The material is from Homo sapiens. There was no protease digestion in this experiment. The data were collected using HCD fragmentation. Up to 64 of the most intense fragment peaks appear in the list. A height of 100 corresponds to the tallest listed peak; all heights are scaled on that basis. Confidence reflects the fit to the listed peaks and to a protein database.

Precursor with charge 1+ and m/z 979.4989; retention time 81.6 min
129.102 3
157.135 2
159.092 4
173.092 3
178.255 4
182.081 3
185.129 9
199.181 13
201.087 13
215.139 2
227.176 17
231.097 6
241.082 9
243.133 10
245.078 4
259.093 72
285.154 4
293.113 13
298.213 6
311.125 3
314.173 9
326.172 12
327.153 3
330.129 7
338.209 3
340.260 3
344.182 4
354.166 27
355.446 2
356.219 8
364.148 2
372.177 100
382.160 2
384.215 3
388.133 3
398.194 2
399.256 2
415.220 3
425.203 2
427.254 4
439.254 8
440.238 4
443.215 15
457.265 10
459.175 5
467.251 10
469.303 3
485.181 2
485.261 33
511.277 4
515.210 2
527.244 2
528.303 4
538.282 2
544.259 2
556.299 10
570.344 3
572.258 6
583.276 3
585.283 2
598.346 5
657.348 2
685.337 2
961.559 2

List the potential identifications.
  EEIIIAEY (high)

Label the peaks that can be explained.
* 372.177 = b3
* 259.093 = b2
* 485.261 = b4
* 227.176 = internal II
* 293.113 = y2-H2O
* 201.087 = internal AE
* 199.181 = internal II-CO
* 243.133 = internal EI
* 467.251 = b4-H2O
* 457.265 = a4
* 314.173 = internal IAE
* 185.129 = internal IA
* 356.219 = internal EII
* 231.097 = a2
* 298.213 = internal IIA
* 598.346 = b5
* 427.254 = internal IIAE
* 344.182 = a3
* 340.260 = internal III
* 311.125 = y2
* 182.081 = y1
* 173.092 = internal AE-CO
* 469.303 = internal EIII
* 338.209 = internal EII-H2O
* 215.139 = internal EI-CO
* 364.148 = y3-H2O
* 382.160 = y3
* 157.135 = internal IA-CO

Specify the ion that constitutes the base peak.
m/z 372.177 is due to b3, that is, the first 3 residues (EEI), charge 1+.

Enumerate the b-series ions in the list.
b2, b3, b4 and b5.

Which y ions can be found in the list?
y1, y2 and y3.